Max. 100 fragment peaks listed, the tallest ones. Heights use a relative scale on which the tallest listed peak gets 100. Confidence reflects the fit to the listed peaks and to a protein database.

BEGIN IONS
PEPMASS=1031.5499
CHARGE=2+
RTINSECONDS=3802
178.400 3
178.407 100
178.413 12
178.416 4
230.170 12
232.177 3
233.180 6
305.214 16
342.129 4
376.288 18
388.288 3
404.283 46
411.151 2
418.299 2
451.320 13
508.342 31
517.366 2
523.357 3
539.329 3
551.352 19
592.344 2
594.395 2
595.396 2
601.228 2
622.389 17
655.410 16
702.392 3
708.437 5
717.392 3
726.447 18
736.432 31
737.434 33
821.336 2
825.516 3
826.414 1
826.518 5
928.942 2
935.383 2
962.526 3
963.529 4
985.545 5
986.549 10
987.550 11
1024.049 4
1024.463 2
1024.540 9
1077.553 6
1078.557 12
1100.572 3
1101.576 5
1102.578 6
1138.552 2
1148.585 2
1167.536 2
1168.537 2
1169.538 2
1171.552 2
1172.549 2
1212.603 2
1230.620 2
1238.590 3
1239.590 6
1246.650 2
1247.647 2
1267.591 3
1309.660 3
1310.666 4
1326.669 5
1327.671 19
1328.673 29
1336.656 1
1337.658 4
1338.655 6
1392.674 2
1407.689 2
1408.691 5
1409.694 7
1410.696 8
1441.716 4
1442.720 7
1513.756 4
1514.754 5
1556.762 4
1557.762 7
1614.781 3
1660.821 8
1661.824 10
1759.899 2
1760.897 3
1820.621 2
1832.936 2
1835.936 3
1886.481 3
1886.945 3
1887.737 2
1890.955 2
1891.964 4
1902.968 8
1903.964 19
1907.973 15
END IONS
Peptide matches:
  [+304.2071]-VFANPEDC[+57.0215]VAFGK[+304.2071] (confidence 99%)
Modifications: a TMTpro tag on the N-terminus, carbamidomethylation on C8 and a TMTpro tag on K13
Theoretical neutral mass: 2061.0850 Da
Precursor error: +0.1 ppm
Explained intensity: 35%
Bond coverage: 11 of 12
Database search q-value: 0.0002
Source protein: Microsomal glutathione S-transferase 1 (MGST1, P10620)
Precursor neutral mass: 2061.085 Da
Order taken from the database: P5-E6
Interpreted peaks:
305.214  whole tag
342.129  internal PED
376.288  a(1)
404.283  b(1)
451.320  y(1)
508.342  y(2)
523.357  a(2)
551.352  b(2)
594.395  a(3)
601.228  internal PEDC[+57.0215]V
622.389  b(3)
655.410  y(3)
708.437  y(4)-H2O
726.447  y(4)
736.432  b(4)
825.516  y(5)
962.526  b(6)
985.545  y(6)
1077.553  b(7)
1100.572  y(7)
1326.669  y(9)
1336.656  b(9)
1407.689  b(10)

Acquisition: Derived from Homo sapiens. Conditions of this sample: strain: HCT116; material: cell lysate; extract: soluble fraction after 48-58 °C heat gradient; multiplexed treatments: water control, O-acetyl-ADP-ribose, ADP-ribose, nicotinamide, NAD, AMP (1 mM each). The protease used was trypsin. Peptides were fragmented with HCD and the spectra were recorded on Orbitrap Fusion Lumos.